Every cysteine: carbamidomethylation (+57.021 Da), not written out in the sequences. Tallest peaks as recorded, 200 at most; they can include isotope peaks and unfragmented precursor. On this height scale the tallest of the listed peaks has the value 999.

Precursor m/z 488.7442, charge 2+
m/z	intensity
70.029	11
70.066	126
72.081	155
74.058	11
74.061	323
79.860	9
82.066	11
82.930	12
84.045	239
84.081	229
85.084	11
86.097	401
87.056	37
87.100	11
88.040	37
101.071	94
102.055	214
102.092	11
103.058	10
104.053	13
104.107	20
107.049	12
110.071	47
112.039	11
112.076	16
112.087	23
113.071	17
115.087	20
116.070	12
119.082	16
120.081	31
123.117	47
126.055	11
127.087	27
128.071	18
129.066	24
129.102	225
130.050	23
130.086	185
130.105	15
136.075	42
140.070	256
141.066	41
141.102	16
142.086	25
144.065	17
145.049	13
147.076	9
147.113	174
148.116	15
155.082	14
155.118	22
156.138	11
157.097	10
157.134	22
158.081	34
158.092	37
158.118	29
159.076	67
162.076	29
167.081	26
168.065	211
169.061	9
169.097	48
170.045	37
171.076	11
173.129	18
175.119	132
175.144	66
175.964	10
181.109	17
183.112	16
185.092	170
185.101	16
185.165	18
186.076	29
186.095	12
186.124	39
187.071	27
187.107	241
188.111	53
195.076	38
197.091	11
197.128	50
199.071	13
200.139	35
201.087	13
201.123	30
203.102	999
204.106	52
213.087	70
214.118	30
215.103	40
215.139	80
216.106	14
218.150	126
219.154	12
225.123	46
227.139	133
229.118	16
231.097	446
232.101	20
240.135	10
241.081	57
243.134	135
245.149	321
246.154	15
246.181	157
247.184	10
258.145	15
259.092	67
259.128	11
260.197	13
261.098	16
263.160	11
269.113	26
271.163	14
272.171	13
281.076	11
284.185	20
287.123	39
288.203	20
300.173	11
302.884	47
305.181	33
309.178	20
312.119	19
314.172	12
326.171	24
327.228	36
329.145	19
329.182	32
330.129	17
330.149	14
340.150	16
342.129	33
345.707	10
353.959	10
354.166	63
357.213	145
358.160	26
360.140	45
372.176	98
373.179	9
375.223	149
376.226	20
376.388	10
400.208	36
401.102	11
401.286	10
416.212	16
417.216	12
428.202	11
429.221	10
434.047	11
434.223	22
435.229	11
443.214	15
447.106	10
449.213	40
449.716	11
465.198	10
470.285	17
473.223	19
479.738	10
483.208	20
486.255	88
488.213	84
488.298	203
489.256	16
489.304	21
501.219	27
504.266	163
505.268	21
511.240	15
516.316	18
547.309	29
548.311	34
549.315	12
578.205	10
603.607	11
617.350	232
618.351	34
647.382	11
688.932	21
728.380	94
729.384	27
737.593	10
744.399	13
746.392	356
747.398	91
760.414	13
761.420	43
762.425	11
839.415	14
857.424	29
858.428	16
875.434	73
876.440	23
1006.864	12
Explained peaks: y1 +K (147.113), y2 +L (260.197), y3 +D (375.223), y4 +Q(+0.98) (504.266), y5 +L (617.350), y5++ (309.178), y6 +E (746.392), y7 +E (875.434), b2 +TE (231.097), b3 +E (360.140), b4 +L (473.223), y1-H2O (129.102), y1-NH3 (130.086), y3-H2O (357.213), y4-H2O (486.255), y5-H2O++ (300.173), y6-H2O (728.380), y7-H2O (857.424), b2-H2O (213.087), b3-H2O (342.129), a1 (74.061), a2 (203.102), prec-H2O++ (479.738), int. DL-CO (201.123), int. EL-CO (215.139), int. EL-H2O (225.123), int. DL (229.118), int. EE-H2O (241.081), int. EL (243.134), int. EE (259.092), int. EEL-H2O (354.166), int. LQ(+0.98)D (358.160), int. EEL (372.176), int. EELQ(+0.98) (501.219), immonium E-H2O (84.045), immonium K-NH3 (84.081), immonium L/I (86.097), immonium D (88.040), immonium E (102.055), immonium K-NH3 iso1 (85.084), immonium L/I iso1 (87.100), immonium E iso1 (103.058), y1-H2O iso1 (130.105), y1 iso1 (148.116), a2 iso1 (204.106), b2 iso1 (232.101), int. EEL iso1 (373.179), y3 iso1 (376.226), y4 iso1 (505.268), y5 iso1 (618.351), y6-H2O iso1 (729.384), y6 iso1 (747.398), y7-H2O iso1 (858.428), y7 iso1 (876.440)
Assignment: TEELQ(+0.98)DLK
Probability: 99%
Alternatives: none in contention
PTMs: deamidation on Q5 | Theoretical neutral mass: 975.4761 Da | Matched intensity: 54% | Cleavages seen: 7 of 7 | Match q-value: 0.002 | Residues whose order the peaks leave open: none

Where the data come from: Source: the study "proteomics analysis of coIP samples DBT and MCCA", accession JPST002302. Organism(s): Mus musculus. Recorded for this sample: treatment: IgG control pull-down. Peptides were generated by digestion with trypsin. Precursors were fragmented using HCD; instrument: Q Exactive.